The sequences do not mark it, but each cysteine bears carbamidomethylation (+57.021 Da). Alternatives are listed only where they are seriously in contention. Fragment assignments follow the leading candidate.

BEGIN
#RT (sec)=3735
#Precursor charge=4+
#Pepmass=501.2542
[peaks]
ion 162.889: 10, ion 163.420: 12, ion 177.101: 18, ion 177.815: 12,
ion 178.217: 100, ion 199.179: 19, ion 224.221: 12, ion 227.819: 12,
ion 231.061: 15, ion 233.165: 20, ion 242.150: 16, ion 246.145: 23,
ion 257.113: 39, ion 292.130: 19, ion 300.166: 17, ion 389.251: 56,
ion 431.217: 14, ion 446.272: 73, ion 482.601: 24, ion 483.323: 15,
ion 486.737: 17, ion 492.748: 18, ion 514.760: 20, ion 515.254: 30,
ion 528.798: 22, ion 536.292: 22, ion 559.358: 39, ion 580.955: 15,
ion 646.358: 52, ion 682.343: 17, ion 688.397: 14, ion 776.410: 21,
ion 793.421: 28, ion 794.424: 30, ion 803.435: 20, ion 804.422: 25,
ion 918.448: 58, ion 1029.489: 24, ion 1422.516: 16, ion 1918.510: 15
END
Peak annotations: 446.272 y3 +GK[GG]K | 559.358 y4 +L | 688.397 y5 +E | 803.435 y6 +D | 918.448 y7 +D | 389.251 b3 +KFL | 646.358 b5 +QE | 793.421 b6 +F | 1029.489 y8-NH3 | 514.760 y8-H2O++ | 515.254 y8-NH3++ | 776.410 b6-NH3 | 231.061 internal DD | 242.150 internal LQ | 292.130 internal YQ | 300.166 internal GK[GG]
Putative peptide: KFLQEFYQDDELGK[GG]K (0.95)
Chemical formula: C91H136N22O29; Mass error: +1.7 ppm; Explained intensity: 49%; Bonds covered: 8 of 14; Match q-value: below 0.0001; From protein: DNA replication licensing factor MCM7 (MCM7, P33993); Protein positions: 15-29; Precursor neutral mass: 2000.988 Da

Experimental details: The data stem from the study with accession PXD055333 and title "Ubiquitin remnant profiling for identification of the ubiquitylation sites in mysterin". Organism(s): Homo sapiens. Recorded for this sample: strain: HEK293T; material: cells; genotype: mysterin RING finger mutant (H4014N) overexpression; extract: K-ε-GG ubiquitin remnant peptide enrichment. Digestion was done with trypsin. Instrument: Orbitrap Fusion Lumos; fragmentation: HCD.